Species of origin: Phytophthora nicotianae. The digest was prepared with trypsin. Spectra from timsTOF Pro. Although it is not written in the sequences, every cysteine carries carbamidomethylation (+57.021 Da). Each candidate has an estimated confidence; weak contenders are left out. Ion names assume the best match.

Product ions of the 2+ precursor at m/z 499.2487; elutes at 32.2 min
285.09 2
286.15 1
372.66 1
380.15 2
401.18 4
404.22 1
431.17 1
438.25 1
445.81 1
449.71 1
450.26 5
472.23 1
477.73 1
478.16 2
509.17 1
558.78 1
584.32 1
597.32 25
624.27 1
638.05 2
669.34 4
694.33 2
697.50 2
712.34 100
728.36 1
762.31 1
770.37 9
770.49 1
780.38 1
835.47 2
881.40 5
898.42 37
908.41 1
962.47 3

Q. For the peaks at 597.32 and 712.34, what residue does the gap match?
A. The separation is 115.02, consistent with aspartate (D) at residue mass 115.03.

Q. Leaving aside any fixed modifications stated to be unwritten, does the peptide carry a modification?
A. No, nothing to report.

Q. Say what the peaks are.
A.
712.34: y5
898.42: y6
597.32: y4
881.40: y6-NH3
401.18: b3
694.33: y5-H2O
286.15: b2
449.71: y6²⁺

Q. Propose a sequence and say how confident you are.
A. VWDFFQR
How sure: 90%

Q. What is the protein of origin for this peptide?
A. 2-oxoglutarate dehydrogenase, mitochondrial (L914_16211, W2MLJ0), residues 571 to 577; number of other genes with the same peptide: 1.

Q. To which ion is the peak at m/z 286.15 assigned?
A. Peak m/z 286.15 -> b2: the first 2 residues (VW), charge 1+.

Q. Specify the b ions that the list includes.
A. b2 and b3.